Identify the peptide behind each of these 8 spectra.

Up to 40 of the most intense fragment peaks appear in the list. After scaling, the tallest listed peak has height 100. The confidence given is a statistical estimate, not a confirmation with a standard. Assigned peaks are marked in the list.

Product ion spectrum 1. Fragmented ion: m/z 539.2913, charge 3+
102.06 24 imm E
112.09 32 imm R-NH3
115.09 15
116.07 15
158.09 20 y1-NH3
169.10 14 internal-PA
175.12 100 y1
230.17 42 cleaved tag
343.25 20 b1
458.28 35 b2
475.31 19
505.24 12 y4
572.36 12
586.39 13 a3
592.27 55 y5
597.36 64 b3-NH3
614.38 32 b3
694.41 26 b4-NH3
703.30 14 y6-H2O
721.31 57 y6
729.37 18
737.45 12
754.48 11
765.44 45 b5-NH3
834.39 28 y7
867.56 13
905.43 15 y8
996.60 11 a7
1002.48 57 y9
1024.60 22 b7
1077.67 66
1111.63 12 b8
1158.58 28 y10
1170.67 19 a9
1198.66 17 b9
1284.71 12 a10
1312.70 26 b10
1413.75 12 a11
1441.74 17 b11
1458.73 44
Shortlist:
  (tmt)-LDRPAIESSNER [very high, 99%]
Chemical formula: C64[13C]4H115N20[15N]O24

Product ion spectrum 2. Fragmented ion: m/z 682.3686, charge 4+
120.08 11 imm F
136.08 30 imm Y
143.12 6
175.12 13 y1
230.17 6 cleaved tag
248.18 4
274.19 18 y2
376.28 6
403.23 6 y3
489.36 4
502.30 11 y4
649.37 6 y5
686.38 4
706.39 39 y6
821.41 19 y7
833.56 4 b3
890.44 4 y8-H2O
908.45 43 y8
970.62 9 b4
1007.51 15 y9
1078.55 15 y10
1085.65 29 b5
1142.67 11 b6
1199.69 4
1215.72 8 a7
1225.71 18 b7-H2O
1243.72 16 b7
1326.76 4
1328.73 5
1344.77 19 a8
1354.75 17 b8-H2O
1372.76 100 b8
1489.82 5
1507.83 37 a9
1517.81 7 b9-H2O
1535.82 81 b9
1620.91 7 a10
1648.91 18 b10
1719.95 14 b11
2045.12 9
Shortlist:
  (tmt)-VK(tmt)FHDGTEYIAVSDGFVEVR [very high, 99%]
Chemical formula: C119[13C]8H194N28[15N]2O36

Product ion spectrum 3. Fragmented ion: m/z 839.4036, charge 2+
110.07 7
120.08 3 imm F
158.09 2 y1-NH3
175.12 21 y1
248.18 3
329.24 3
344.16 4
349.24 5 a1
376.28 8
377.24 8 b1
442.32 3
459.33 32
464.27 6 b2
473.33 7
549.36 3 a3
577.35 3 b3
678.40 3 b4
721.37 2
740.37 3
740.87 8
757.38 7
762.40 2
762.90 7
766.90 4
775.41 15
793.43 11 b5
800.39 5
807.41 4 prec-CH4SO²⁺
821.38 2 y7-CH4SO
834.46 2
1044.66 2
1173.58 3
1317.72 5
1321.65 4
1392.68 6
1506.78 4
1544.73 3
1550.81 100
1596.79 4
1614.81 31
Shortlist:
  (tmt)-FSITDTSM(ox)M(ox)LDR [very high, 99%]
Chemical formula: C67[13C]4H117N16[15N]O25S2

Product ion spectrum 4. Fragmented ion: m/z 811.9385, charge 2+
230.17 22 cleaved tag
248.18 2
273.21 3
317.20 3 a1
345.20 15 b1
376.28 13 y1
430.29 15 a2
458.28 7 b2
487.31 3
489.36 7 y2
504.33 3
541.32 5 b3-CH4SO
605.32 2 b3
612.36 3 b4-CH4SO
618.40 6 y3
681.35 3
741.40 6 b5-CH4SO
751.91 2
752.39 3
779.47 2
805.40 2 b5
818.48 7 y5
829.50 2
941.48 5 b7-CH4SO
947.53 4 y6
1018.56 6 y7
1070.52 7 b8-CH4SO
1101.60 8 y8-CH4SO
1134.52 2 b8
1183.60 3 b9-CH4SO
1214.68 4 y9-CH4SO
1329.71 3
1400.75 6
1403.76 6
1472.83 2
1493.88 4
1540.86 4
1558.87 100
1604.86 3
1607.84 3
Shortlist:
  (tmt)-DIM(ox)AEAEELK(tmt) [very high, 99%]
Chemical formula: C64[13C]8H121N13[15N]2O24S

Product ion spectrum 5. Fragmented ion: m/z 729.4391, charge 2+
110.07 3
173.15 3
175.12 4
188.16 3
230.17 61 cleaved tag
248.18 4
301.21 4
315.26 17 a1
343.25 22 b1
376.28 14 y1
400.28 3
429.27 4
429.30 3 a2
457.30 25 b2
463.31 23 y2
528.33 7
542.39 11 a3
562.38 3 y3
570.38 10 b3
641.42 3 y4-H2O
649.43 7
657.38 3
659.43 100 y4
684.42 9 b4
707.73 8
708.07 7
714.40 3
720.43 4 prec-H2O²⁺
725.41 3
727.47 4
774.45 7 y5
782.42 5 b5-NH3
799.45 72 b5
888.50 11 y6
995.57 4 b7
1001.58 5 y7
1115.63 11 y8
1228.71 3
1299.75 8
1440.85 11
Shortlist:
  (tmt)-ININDPVSK(tmt) [very high, 99%]
Chemical formula: C59[13C]8H114N14[15N]2O19

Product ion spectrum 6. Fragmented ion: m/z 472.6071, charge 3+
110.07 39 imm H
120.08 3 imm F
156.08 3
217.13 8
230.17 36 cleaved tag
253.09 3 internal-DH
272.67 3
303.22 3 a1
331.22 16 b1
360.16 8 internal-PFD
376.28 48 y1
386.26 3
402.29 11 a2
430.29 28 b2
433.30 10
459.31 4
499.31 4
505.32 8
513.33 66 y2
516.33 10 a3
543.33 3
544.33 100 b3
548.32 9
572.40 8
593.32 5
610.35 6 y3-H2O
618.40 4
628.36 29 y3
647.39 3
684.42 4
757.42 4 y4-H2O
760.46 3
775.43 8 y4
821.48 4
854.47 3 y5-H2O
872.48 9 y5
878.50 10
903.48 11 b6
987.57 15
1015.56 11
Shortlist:
  (tmt)-TVNPFDHK(tmt) [very high, 99%]
Chemical formula: C59[13C]8H104N14[15N]2O17

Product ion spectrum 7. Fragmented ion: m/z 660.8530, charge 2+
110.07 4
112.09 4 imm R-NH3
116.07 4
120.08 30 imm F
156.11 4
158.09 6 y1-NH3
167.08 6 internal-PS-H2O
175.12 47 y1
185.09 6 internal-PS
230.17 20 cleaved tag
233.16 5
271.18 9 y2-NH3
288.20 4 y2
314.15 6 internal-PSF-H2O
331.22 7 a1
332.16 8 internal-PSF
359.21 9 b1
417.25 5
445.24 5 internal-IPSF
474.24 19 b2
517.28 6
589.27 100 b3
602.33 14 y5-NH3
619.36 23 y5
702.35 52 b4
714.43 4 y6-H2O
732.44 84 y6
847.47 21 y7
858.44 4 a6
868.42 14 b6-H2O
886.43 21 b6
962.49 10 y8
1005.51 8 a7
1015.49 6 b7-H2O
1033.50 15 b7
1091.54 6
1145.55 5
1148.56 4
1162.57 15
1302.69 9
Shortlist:
  (tmt)-EDDIPSFIR [very high, 99%]
Chemical formula: C56[13C]4H94N13[15N]O19

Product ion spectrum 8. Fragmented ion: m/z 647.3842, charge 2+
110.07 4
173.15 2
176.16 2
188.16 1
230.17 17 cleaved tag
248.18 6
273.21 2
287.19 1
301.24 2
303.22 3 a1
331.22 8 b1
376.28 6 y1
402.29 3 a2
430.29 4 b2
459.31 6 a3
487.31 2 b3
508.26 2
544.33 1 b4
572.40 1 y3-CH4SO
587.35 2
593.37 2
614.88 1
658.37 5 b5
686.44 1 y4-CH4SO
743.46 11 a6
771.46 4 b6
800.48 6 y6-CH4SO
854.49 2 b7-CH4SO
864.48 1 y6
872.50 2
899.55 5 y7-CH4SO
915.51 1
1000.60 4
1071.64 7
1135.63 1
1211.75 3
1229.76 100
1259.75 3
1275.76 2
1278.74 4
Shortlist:
  (tmt)-TVGGNIM(ox)K(tmt) [very high, 99%]
Chemical formula: C50[13C]8H102N12[15N]2O16S

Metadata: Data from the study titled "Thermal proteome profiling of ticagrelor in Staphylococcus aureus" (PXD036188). The sample was sourced from Staphylococcus aureus. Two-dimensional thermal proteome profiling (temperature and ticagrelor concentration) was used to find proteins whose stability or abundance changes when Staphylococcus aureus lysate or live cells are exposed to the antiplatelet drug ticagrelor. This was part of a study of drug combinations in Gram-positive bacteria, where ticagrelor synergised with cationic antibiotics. The protein sample was treated with trypsin for digestion. The instrument in this experiment was Q Exactive.